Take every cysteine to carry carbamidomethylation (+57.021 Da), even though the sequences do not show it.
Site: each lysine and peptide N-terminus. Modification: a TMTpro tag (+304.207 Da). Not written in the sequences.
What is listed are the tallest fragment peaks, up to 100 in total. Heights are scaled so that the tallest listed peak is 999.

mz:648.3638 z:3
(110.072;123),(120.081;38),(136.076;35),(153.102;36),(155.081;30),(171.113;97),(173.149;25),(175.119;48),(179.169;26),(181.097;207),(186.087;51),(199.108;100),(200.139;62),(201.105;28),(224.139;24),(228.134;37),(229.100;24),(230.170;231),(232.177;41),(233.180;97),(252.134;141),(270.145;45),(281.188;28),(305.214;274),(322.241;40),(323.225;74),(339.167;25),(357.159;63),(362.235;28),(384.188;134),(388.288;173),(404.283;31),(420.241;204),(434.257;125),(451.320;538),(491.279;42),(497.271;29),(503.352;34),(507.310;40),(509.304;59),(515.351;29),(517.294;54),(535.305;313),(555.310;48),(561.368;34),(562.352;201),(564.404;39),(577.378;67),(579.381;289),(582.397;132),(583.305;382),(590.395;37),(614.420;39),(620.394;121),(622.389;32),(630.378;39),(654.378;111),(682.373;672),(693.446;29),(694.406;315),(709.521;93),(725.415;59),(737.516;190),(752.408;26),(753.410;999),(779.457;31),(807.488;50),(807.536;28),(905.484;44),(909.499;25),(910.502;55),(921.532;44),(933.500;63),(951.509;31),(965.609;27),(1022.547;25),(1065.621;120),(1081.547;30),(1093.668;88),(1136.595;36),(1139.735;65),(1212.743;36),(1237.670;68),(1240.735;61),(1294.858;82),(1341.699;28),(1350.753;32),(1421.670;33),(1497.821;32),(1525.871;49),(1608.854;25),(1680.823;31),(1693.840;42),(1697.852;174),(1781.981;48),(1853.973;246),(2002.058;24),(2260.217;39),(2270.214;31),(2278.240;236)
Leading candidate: DYVAPTANLDQK
How sure: 99%
Modifications: only the fixed ones
Mass error: +2.0 ppm
Matched intensity: 54%
Backbone bonds with an ion: 10 of 11
Organism: Python bivittatus
Observed mass: 1942.070 Da
Order not shown by the fragments: P5-T6
Peaks accounted for: {"753.410": "b4", "682.373": "b3", "451.320": "y1", "583.305": "b2", "694.406": "y3", "579.381": "y2", "305.214": "whole tag", "181.097": "internal PT-H2O", "420.241": "b1", "562.352": "y2-NH3", "252.134": "internal APT-H2O", "384.188": "internal PTAN", "654.378": "a3", "199.108": "internal PT", "171.113": "internal VA", "933.500": "b6-H2O", "200.139": "internal NL-CO", "725.415": "a4", "186.087": "internal AN", "807.488": "y4", "555.310": "a2", "270.145": "internal APT", "921.532": "y5", "228.134": "internal NL", "1136.595": "b8", "136.076": "Y immonium", "561.368": "y2-H2O", "951.509": "b6", "497.271": "internal PTANL", "1022.547": "b7"}

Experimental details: The specimen is from Python bivittatus. The digest was prepared with trypsin. Source instrument: Q Exactive HF-X. Multiply charged fragments may be listed at their singly charged m/z, since the data were charge-deconvoluted.